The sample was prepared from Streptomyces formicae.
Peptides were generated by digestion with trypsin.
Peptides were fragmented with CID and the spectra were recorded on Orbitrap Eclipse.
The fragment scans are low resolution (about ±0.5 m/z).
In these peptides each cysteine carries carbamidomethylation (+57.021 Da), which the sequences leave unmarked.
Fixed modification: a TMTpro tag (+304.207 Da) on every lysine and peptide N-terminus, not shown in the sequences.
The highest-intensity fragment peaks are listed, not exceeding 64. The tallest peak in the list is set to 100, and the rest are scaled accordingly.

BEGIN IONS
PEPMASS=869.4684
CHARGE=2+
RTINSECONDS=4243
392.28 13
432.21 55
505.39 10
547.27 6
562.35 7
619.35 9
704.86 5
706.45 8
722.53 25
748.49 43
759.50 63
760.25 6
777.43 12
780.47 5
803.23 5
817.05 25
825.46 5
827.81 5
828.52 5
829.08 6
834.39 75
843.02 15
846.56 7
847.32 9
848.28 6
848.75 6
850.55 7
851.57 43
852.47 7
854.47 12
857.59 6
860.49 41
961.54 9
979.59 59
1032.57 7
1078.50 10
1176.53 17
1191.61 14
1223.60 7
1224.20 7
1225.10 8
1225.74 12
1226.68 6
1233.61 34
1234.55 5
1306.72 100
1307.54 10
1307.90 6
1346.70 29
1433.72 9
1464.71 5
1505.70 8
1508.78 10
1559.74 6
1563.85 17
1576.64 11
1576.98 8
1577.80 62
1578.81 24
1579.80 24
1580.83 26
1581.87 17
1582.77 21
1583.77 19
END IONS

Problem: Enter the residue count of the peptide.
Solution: The peptide has 15 residues.

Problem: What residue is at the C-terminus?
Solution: R, that is, arginine.

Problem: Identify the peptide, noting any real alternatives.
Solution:
1. SLGGSASDVLDSAVR	99%

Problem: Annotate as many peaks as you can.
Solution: y4 (432.21), y5 (547.27), y7 (759.50), y9 (961.54), y10 (1032.57), y12 (1176.53), y13 (1233.61), y14 (1346.70), b1 (392.28), b2 (505.39), b3 (562.35), b4 (619.35), b5 (706.45), b6 (777.43), b8 (979.59), b9 (1078.50), b10 (1191.61), b11 (1306.72), b13 (1464.71), b14 (1563.85), y8-NH3 (857.59), b7-H2O (846.56), prec-H2O 2+ (860.49), y13 13C (1234.55), b11 13C (1307.54)

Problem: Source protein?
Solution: Alkaline serine exoprotease A (KY5_0516c, A0A291Q224), residues 262 to 276.

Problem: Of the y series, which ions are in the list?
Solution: y4, y5, y7, y9, y10, y12, y13 and y14.